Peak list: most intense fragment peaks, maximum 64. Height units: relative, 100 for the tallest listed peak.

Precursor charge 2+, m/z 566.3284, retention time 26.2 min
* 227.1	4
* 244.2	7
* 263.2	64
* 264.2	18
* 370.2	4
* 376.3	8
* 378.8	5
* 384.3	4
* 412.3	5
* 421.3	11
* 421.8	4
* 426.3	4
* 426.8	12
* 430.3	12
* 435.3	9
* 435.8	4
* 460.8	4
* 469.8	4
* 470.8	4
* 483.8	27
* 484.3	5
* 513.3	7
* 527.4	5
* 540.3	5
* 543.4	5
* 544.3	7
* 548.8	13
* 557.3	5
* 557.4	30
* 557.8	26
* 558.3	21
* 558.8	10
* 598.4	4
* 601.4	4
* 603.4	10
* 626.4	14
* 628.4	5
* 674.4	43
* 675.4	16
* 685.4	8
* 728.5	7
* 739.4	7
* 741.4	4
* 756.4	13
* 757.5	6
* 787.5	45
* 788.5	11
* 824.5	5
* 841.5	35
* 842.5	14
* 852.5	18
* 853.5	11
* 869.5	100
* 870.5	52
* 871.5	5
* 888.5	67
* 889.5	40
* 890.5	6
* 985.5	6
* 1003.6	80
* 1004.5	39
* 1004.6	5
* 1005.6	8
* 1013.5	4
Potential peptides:
1. KDTIARALPF (confidence 0.99)
PTMs: none | Calculated monoisotopic mass: 1130.6448 Da | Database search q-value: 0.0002 | Residues whose order the peaks leave open: none
Peak annotations: 227.1 = b_2-NH3, 244.2 = b_2, 263.2 = y_2, 376.3 = y_3, 430.3 = a_4, 435.3 = b_8++, 483.8 = b_9++, 557.4 = parent-H2O++, 603.4 = y_5, 674.4 = y_6, 675.4 = y_6 M+1, 685.4 = b_6, 728.5 = a_7, 739.4 = b_7-NH3, 756.4 = b_7, 757.5 = b_7 M+1, 787.5 = y_7, 788.5 = y_7 M+1, 852.5 = b_8-NH3, 853.5 = b_8-NH3 M+1, 869.5 = b_8, 870.5 = b_8 M+1, 888.5 = y_8, 889.5 = y_8 M+1, 985.5 = y_9-H2O, 1003.6 = y_9, 1004.5 = y_9 M+1

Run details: The sample derives from Homo sapiens. Experimental condition: material: neural retina; clinical group: healthy (no visual impairment). Peptides were produced with chymotrypsin as the protease. Instrument used: timsTOF Pro 2. Fragments were measured at unit resolution, so match them within 0.5 m/z.